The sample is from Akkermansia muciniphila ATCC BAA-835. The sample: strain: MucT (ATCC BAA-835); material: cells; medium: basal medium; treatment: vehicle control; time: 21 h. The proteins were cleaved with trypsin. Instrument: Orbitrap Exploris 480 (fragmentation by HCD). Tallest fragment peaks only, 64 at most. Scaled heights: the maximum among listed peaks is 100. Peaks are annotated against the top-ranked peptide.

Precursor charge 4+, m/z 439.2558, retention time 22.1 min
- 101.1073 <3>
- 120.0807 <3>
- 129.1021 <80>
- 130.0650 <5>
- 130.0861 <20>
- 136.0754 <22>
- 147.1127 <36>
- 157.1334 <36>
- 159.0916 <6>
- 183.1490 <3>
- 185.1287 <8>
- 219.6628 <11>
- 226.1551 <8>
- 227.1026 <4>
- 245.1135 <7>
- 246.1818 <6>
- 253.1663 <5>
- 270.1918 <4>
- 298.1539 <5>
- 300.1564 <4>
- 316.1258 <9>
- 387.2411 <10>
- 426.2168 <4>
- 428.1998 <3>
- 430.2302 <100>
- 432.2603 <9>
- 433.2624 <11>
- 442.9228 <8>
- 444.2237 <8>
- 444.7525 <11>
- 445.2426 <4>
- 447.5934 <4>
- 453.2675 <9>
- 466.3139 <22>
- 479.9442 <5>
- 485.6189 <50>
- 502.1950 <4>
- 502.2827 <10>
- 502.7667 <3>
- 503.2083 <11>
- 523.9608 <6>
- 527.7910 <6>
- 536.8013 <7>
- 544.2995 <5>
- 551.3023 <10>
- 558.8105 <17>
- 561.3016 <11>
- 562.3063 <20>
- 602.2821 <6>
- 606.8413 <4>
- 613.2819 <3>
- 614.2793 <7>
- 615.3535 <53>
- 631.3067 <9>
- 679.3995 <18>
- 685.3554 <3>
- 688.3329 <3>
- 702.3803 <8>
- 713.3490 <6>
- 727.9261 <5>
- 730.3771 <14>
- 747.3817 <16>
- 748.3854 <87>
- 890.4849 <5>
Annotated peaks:
147.1127  y1 +K
387.2411  y6^2
444.7525  y7^2 +D
558.8105  y9^2 +ID
615.3535  y10^2 +L
679.3995  y11^2 +K
453.2675  y11^3
727.9261  y12^2 +P
485.6189  y12^3
523.9608  y13^3 +D
185.1287  b2 +AI
300.1564  b3 +D
129.1021  y1-H2O
130.0861  y1-NH3
606.8413  y10-NH3^2
157.1334  a2
101.1073  immonium K
Candidates, best first:
1. AIDPKLIDDLNSRRK: very strong, 98%
Molecular formula: C75H132N24O24 | Theoretical neutral mass: 1752.9846 Da | Share of listed intensity explained: 41% | Bonds covered: 8 of 14 | Source protein: Carboxyl transferase (Amuc_0201, B2UM96) | Position in protein: 2-16 | Measured neutral mass: 1752.994 Da